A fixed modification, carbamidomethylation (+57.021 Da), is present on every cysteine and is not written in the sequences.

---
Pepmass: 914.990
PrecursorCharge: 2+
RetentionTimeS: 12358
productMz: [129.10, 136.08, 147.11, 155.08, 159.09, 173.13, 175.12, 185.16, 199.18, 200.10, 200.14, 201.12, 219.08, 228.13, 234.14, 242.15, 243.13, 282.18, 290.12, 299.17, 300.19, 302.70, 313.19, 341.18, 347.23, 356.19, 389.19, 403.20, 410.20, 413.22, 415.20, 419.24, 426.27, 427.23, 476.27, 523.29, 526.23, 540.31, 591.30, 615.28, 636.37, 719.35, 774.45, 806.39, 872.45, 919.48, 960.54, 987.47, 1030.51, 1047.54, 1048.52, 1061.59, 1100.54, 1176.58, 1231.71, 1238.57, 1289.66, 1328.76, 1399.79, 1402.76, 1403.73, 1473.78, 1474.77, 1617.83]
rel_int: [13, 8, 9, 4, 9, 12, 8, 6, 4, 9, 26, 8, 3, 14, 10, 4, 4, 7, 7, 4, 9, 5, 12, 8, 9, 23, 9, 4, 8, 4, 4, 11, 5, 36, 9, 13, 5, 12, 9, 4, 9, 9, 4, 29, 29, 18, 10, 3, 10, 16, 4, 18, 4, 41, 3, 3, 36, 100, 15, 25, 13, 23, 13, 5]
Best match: NLQALLEQLSQDELSK [near certain]
Formula: C78H133N21O29; Monoisotopic mass: 1827.9578 Da; Share of listed intensity explained: 56%; Backbone bonds with an ion: 14 of 15; Neutral mass: 1827.965 Da; Residues whose order the peaks leave open: N1-L2
Interpreted peaks: y1 147.11, y2 234.14, y3 347.23, y4 476.27, y5 591.30, y6 719.35, y7 806.39, y8 919.48, y9 1047.54, y10 1176.58, y11 1289.66, y12 1402.76, y13 1473.78, b2 228.13, b3 356.19, b4 427.23, b5 540.31, y1-H2O 129.10, y9-NH3 1030.51, b4-NH3 410.20, b5-NH3 523.29, b6-NH3 636.37, a2 200.14, internal LS-CO 173.13, internal QA 200.10, internal LS 201.12, internal LQ 242.15, internal LE 243.13, internal LQA 313.19

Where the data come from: The analysed material came from Homo sapiens. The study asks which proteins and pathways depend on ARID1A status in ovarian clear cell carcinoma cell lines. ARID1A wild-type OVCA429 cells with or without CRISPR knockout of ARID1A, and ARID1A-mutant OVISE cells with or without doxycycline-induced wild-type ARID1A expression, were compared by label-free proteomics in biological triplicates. Conditions of this sample: strain: OVISE; material: cultured cells; genotype: ARID1A mutant with tet-inducible wild-type ARID1A; treatment: doxycycline (ARID1A induction); dose: 1 µg/ml; time: 96 h; medium: RPMI 1640 with 10% fetal calf serum. Fragmentation mode: HCD.